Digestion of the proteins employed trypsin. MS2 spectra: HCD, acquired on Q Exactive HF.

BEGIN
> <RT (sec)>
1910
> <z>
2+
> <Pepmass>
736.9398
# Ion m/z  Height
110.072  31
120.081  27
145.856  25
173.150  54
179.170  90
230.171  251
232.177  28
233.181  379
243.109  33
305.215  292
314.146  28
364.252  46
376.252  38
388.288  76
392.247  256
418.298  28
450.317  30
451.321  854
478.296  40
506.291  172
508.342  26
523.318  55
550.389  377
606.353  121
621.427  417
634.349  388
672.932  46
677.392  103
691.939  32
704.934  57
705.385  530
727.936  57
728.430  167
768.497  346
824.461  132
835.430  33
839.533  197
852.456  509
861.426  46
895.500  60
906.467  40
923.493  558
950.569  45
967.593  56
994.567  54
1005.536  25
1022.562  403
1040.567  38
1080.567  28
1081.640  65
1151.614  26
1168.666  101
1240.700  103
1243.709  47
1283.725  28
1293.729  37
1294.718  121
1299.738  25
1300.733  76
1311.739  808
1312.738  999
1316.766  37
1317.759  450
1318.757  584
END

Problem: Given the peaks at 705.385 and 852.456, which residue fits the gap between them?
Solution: gap=147.071; residue=phenylalanine (F); residue mass=147.068

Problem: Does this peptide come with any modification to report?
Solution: The answer is yes: a TMTpro tag on the N-terminus and a TMTpro tag on K8.

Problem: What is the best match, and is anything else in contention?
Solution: [TMTpro]-SNQAFAVK[TMTpro]
Estimated confidence: high
Runners-up: none found

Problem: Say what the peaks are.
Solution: 451.321 [y1]; 923.493 [b6]; 705.385 [b4]; 852.456 [b5]; 621.427 [y3]; 1022.562 [b7]; 634.349 [b3]; 550.389 [y2]; 768.497 [y4]; 305.215 [whole tag]; 392.247 [b1]; 839.533 [y5]; 506.291 [b2]; 728.430 [p-NH3++]; 824.461 [a5]; 606.353 [a3]; 677.392 [a4]; 1081.640 [y7]; 895.500 [a6]; 727.936 [p-H2O++]; 967.593 [y6]; 994.567 [a7]; 364.252 [a1]; 950.569 [y6-NH3]; 906.467 [b6-NH3]; 478.296 [a2]; 243.109 [int. NQ]; 835.430 [b5-NH3]; 314.146 [int. NQA]; 120.081 [Imm-F]; 1005.536 [b7-NH3]

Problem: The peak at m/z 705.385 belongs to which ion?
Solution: The peak at m/z 705.385 is b4: the first 4 residues (SNQA), charge 1+.

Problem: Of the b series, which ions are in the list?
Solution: b1, b2, b3, b4, b5, b6 and b7.

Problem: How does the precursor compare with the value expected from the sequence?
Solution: Expected m/z 736.9395; deviation +0.4 ppm.

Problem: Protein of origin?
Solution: Ribosomal protein S6 kinase alpha-5 (RPS6KA5, O75582), residues 448 to 455.